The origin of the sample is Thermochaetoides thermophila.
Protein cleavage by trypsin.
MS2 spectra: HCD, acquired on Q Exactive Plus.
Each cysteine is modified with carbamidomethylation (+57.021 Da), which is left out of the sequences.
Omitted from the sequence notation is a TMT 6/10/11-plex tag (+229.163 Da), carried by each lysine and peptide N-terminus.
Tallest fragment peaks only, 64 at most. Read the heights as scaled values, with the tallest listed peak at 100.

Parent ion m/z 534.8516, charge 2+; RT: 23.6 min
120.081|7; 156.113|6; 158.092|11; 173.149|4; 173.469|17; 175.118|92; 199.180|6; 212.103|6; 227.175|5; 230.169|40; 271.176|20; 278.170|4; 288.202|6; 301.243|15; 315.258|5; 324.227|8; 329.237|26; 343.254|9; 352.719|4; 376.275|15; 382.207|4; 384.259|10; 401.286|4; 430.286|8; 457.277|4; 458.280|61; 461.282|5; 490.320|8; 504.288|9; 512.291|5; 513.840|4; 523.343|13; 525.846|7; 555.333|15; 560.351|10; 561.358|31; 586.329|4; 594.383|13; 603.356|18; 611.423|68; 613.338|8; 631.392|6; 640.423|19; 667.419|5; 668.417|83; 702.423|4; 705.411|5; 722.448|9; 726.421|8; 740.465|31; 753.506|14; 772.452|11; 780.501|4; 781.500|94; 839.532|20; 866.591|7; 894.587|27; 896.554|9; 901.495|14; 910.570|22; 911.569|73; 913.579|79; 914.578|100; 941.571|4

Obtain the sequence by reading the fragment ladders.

The precursor at m/z 534.8516, charge 2+, has a neutral mass of 1067.689 Da.

For the y series, read from the C-terminus and start from water plus a proton (19.018):
y1 175.118: +156.100 = R
y2 288.202: +113.084 = L/I
y3 401.286: +113.084 = L/I
y5 611.423: +210.137 = possibly L/I + P
y6 740.465: +129.042 = E
Remainder from the last y ion to MH+: 328.23 = V with the terminal +229.16

For the b series, read from the N-terminus and start from a proton (1.007):
b1 329.237: +328.230 = V with the terminal +229.16
b2 458.280: +129.043 = E
b3 555.333: +97.053 = P
b4 668.417: +113.084 = L/I
b5 781.500: +113.083 = L/I
b6 894.587: +113.087 = L/I
Step from the final b ion to the whole peptide (MH+ - H2O): 156.10 = R

Assigned peptide VEPILLR, theoretical mass 1067.691 Da. The mass differences alone cannot distinguish L from I.

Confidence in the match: 99%
Identified fragments:
| m/z | ion |
|---|---|
| 158.092 | y1-NH3 |
| 175.118 | y1 |
| 199.180 | int IL-CO |
| 227.175 | int IL |
| 230.169 | cleaved tag |
| 271.176 | y2-NH3 |
| 288.202 | y2 |
| 301.243 | a1 |
| 324.227 | int PIL |
| 329.237 | b1 |
| 384.259 | y3-NH3 |
| 401.286 | y3 |
| 430.286 | a2 |
| 458.280 | b2 |
| 525.846 | precursor-H2O 2+ |
| 555.333 | b3 |
| 611.423 | y5 |
| 640.423 | a4 |
| 668.417 | b4 |
| 722.448 | y6-H2O |
| 740.465 | y6 |
| 753.506 | a5 |
| 781.500 | b5 |
| 866.591 | a6 |
| 894.587 | b6 |